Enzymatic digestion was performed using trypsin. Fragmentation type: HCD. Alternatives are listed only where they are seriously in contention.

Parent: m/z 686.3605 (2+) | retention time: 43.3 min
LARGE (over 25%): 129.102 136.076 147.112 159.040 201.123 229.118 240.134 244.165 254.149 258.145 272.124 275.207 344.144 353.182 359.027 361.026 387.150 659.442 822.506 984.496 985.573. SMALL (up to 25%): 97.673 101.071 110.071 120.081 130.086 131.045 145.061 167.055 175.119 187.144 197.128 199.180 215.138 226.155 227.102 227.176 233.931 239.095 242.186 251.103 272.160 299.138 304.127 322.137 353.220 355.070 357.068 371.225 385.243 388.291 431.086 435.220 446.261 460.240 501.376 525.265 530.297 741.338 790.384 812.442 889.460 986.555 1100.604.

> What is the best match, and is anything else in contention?
[+43.0058]-DLDYYGTLLKK
Confidence: 99%
Other candidates: nothing close

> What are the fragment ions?
147.112 is y1, 275.207 is y2, 388.291 is y3, 501.376 is y4, 659.442 is y6, 822.506 is y7, 985.573 is y8, 1100.604 is y9, 159.040 is b1, 272.124 is b2, 387.150 is b3, 129.102 is y1-18, 130.086 is y1-17, 131.045 is a1, 254.149 is int(GTL-18), 272.160 is int(GTL), 304.127 is int(YGT-18), 322.137 is int(YGT), 385.243 is int(GTLL), 435.220 is int(YGTL), 136.076 is imm. Y

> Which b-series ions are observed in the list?
b1, b2 and b3.

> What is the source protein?
AP-1 complex subunit beta-1 (AP1B1, Q10567), residues 273 to 283.

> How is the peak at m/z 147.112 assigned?
The ion observed at m/z 147.112 is y1. It represents the last residue (K), charge 1+.

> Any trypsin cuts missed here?
Number missed: 1, directly after K10.